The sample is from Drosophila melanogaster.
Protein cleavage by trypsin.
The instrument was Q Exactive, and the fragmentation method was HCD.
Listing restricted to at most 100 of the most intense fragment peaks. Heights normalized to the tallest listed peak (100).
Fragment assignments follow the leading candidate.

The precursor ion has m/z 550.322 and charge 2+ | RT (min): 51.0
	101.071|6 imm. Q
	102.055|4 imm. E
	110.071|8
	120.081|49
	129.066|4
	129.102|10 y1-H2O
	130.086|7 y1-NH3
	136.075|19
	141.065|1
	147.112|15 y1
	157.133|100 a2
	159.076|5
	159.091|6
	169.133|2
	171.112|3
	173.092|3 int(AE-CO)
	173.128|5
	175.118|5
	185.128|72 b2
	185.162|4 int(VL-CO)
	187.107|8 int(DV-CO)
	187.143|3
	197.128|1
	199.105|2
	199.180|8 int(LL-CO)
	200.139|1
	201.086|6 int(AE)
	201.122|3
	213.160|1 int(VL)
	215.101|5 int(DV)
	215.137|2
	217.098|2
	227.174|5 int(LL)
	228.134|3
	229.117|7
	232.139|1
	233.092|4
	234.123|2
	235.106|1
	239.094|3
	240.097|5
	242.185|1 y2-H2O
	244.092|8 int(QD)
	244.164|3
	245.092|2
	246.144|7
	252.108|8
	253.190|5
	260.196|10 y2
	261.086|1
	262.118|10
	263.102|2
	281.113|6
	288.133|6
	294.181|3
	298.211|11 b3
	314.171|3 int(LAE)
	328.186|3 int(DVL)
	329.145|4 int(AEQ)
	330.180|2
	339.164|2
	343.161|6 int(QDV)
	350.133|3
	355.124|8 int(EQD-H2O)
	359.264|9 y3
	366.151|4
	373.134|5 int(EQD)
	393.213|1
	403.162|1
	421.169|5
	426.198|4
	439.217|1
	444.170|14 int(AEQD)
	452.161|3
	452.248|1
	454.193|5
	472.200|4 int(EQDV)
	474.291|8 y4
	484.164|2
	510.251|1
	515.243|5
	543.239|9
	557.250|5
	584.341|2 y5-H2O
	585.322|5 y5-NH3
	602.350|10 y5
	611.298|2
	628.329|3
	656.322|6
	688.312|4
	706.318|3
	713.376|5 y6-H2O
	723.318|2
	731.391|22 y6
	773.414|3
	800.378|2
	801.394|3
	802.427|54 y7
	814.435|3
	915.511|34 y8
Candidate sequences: {"ALLAEQDVLK": 0.99}
Modifications: none | Formula: C49H86N12O16 | Calculated mass: 1098.6285 Da | Explained intensity: 62% | Precursor neutral mass: 1098.629 Da | Order not fixed by the main ion series: A1-L2